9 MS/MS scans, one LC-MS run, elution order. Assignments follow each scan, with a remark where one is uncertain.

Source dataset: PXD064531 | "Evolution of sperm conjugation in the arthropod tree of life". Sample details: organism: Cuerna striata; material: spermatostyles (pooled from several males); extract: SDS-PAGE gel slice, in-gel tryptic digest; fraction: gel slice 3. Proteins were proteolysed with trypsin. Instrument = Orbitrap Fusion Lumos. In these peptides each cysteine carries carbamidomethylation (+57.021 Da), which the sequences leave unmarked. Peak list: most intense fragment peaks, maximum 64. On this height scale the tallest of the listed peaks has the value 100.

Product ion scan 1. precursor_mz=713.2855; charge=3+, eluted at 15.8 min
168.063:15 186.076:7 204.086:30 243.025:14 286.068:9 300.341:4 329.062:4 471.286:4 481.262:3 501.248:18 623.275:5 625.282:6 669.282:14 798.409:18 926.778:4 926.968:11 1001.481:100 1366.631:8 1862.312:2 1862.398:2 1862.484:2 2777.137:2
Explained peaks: -
Peptide call: not identified

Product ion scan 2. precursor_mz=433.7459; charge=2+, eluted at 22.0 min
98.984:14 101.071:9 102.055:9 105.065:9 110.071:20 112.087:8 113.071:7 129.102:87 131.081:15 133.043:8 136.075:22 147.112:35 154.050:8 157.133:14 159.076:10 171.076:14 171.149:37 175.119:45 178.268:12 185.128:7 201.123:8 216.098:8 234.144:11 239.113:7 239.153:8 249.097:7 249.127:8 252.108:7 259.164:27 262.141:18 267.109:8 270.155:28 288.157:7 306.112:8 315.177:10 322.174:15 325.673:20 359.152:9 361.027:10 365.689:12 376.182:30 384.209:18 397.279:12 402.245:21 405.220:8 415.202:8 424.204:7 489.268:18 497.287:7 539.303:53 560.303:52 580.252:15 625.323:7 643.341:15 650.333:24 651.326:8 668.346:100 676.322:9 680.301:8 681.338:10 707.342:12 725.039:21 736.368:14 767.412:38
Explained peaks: 175.119 -> y1 +R, 402.245 -> y3 +NI, 539.303 -> y4 +H, 270.155 -> y4++, 668.346 -> y5 +E, 767.412 -> y6 +V, 384.209 -> y6++, 650.333 -> y5-H2O, 325.673 -> y5-H2O++, 171.149 -> a2, 102.055 -> imm E, 110.071 -> imm H, 112.087 -> imm R-NH3
Peptide call: VVEHNIR
Estimated probability: 85%
Could also be: none in contention

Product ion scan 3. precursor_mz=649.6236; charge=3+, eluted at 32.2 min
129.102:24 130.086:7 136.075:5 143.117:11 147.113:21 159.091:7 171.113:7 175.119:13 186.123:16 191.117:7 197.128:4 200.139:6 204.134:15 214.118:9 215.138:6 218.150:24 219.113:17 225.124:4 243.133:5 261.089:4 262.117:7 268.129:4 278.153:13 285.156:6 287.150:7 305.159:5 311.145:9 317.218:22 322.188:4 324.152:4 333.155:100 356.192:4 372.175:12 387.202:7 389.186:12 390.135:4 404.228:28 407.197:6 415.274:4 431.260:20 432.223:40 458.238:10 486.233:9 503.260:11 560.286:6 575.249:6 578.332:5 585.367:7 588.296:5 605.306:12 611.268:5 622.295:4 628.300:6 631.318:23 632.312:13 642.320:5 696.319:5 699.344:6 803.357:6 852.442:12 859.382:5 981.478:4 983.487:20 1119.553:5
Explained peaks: -
Peptide call: unknown

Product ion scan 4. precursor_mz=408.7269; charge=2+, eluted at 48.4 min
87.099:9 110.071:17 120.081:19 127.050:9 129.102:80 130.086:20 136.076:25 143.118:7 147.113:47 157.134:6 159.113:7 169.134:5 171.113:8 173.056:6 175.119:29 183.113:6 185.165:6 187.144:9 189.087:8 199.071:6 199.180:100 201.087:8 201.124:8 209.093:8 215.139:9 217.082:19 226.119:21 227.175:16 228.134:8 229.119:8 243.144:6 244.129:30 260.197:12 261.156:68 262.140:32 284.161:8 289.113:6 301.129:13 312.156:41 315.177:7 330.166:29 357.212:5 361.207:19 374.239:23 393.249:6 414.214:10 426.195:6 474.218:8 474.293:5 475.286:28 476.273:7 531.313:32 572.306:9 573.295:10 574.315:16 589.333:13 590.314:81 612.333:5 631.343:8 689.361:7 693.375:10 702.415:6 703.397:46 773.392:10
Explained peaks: 147.113 -> y1 +K, 262.140 -> y2 +D, 361.207 -> y3 +V, 474.293 -> y4 +I, 531.313 -> y5 +G, 173.056 -> b2 +GD, 129.102 -> y1-H2O, 130.086 -> y1-NH3, 244.129 -> y2-H2O
Peptide call: GDLGIVDK
Estimated probability: 95%
Could also be: none in contention

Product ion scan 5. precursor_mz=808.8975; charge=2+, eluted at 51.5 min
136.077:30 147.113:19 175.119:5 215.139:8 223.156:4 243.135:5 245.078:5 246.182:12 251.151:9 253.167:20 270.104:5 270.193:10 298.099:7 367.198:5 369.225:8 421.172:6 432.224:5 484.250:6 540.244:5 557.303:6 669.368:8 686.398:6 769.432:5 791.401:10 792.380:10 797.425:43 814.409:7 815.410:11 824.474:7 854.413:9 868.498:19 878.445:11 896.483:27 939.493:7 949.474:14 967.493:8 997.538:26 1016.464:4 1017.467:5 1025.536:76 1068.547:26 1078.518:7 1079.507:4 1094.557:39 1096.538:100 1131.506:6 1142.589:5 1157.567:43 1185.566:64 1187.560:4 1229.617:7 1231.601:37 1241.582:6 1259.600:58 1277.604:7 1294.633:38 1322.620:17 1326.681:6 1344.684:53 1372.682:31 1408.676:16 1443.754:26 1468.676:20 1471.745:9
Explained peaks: -
Peptide call: no reliable match

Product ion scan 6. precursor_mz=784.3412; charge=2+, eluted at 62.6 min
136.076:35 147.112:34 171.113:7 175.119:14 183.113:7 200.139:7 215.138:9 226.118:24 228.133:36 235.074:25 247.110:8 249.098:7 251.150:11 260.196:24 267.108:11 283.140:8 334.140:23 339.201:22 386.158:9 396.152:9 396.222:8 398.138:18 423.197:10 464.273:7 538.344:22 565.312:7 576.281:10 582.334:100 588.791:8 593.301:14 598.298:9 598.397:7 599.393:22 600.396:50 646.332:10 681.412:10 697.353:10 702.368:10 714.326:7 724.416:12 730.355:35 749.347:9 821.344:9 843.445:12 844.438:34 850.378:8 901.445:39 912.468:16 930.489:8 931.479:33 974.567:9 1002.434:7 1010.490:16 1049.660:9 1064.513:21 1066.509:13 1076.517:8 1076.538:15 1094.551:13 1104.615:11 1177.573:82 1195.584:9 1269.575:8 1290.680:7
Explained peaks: -
Peptide call: no peptide assigned

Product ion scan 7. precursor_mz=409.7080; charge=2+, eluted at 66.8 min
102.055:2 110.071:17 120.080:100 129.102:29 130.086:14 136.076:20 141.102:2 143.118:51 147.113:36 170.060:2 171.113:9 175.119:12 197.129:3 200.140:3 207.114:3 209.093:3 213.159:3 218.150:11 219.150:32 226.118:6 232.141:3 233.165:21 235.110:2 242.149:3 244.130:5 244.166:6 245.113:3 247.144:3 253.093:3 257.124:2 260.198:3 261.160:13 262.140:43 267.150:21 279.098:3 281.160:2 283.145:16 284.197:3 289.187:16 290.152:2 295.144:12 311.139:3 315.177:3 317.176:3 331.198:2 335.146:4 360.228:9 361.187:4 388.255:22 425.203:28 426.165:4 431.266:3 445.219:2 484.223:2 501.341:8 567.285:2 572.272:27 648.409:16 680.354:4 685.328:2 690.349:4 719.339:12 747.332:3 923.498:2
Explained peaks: -
Peptide call: no confident match

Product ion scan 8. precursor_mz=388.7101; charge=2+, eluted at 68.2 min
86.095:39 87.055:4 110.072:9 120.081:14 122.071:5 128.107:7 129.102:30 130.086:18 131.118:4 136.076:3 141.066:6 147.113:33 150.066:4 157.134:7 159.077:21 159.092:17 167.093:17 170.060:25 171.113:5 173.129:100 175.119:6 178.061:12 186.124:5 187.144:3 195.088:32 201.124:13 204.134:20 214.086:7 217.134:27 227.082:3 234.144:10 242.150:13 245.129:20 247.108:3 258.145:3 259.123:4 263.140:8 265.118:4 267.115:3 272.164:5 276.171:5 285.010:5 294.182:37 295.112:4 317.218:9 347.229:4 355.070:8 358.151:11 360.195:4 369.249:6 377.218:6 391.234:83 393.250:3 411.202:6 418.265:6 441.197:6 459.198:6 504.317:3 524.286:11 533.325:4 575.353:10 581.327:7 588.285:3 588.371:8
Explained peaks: -
Peptide call: unidentified
Part of the spectrum fits: GHYTIGK (2+, m/z 388.21): 147.113 -> y1, 195.088 -> b2, 204.134 -> y2, 317.218 -> y3, 358.151 -> b3, 418.265 -> y4, 459.198 -> b4, 581.327 -> y5

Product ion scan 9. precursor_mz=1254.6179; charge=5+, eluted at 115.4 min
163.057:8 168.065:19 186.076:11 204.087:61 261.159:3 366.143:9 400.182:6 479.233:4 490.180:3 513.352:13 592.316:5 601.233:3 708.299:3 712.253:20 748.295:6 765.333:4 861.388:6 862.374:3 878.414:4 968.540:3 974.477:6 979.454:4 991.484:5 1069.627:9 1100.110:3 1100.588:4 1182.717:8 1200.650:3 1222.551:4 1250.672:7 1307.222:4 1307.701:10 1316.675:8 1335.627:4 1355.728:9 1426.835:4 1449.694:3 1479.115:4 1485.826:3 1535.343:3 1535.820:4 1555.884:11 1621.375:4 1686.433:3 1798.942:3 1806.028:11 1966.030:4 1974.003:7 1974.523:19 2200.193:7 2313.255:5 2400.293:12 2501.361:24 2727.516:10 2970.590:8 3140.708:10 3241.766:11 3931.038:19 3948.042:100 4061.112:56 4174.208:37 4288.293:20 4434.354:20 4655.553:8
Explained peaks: -
Peptide call: unknown